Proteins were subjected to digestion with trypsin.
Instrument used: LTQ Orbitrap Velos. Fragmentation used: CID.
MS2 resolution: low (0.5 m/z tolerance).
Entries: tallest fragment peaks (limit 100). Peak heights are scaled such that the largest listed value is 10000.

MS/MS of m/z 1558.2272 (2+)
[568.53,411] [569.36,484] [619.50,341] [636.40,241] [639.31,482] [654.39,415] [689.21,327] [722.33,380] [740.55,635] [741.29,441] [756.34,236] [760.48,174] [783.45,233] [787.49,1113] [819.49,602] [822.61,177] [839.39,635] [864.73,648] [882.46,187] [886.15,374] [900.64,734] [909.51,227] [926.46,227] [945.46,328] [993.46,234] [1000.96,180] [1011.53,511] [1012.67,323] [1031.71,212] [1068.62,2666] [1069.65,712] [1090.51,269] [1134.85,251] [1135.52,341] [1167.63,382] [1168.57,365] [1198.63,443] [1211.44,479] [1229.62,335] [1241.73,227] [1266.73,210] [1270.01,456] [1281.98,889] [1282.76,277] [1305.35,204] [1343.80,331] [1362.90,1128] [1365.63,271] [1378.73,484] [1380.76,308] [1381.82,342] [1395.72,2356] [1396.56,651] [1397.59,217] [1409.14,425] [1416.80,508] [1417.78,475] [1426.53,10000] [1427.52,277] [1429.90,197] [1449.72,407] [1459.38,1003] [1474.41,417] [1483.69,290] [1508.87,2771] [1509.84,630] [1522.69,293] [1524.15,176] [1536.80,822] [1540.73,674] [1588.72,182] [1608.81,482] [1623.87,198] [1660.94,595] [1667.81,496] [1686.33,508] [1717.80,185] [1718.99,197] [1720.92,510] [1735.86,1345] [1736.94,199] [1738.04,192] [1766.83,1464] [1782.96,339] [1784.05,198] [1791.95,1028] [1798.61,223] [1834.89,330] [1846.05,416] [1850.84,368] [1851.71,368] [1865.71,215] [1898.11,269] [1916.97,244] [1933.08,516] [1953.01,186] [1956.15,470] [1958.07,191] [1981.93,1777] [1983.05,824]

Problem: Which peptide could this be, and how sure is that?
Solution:
#1 TYPESQVLSEMDNLLNNVGGDVTATYER (0.99)

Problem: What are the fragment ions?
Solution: 1426.53 -> y26++, 1508.87 -> y14, 1068.62 -> y10, 1395.72 -> y13, 1981.93 -> y18, 1735.86 -> y16, 1362.90 -> b12-H2O, 787.49 -> b7-H2O, 1281.98 -> y12, 1983.05 -> y18 M+1, 900.64 -> b8-H2O, 1069.65 -> y10 M+1, 1396.56 -> y13 M+1, 839.39 -> y7, 740.55 -> y6, 1509.84 -> y14 M+1, 1011.53 -> y9, 1720.92 -> b15, 1378.73 -> y13-NH3, 639.31 -> y5, 568.53 -> y4, 1167.63 -> y11, 1851.71 -> y17 M+1, 1850.84 -> y17, 1834.89 -> b16, 1012.67 -> y9 M+1, 1380.76 -> b12, 993.46 -> y9-H2O, 1736.94 -> y16 M+1

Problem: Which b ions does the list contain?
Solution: b12, b15 and b16.

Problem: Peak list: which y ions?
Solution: y4, y5, y6, y7, y9, y10, y11, y12, y13, y14, y16, y17, y18 and y26.

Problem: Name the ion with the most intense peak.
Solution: m/z 1426.53 is y26++: the last 26 residues (PESQVLSEMDNLLNNVGGDVTATYER), charge 2+.